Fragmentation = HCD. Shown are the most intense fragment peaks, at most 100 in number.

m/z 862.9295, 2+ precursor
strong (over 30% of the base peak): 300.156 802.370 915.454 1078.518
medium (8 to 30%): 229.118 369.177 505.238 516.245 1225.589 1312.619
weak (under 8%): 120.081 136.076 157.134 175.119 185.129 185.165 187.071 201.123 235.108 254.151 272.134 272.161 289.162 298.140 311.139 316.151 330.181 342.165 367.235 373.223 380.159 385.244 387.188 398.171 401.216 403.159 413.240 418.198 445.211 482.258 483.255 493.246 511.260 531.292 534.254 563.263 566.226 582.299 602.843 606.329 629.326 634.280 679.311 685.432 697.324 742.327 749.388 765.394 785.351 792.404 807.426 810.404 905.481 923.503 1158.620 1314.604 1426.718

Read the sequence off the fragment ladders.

At charge 2+, a precursor m/z of 862.9295 gives a neutral mass of 1723.844 Da.

For the y series, read from the C-terminus and start from water plus a proton (19.018):
y1 175.119: +156.101 = R
y2 289.162: +114.043 = N
y4 505.238: +216.076 = a mass that would fit D + T, or E + S
y5 634.280: +129.042 = E
y7 802.370: +168.090 = a mass that would fit A + P
y8 915.454: +113.084 = L/I
y9 1078.518: +163.064 = Y
y10 1225.589: +147.071 = F
y11 1312.619: +87.030 = S
Step from the final y ion to the whole peptide (MH+): 412.23 = an open gap

The b ladder begins at 1.007 (a proton) and is read from the N-terminus:
b2 229.118: +228.111 = a mass that would fit D + L/I, or E + V, or M + P
b3 300.156: +71.038 = A
b4 413.240: +113.084 = L/I
b(n) 810.404: +397.164 = an open gap

Combined: <gap 228.111>ALSFYL<gap 168.090>E<gap 216.076>NR. These steps give only the mass of each gap. L = Leu or Ile.

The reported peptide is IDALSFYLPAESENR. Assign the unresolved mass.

228.111 = ID (calculated 228.111)
168.090 = PA (calculated 168.090)
216.076 = SE (calculated 216.075)
Total: 1723.842 Da calculated, 1723.844 Da from the precursor.

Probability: 99%
Assigned peaks: 120.081 immonium F, 136.076 immonium Y, 157.134 int AL-CO, 175.119 y1, 185.129 int AL, 187.071 int DA, 201.123 a2, 229.118 b2, 235.108 int SF, 272.134 y2-NH3, 272.161 a3, 289.162 y2, 298.140 int PAE, 300.156 b3, 311.139 int FY, 380.159 int SFY-H2O, 385.244 a4, 387.188 int DALS, 398.171 int SFY, 413.240 b4, 482.258 b5-H2O, 505.238 y4, 629.326 b6-H2O, 634.280 y5, 785.351 y7-NH3, 802.370 y7, 810.404 b7, 905.481 b8-H2O, 915.454 y8, 1078.518 y9, 1225.589 y10, 1312.619 y11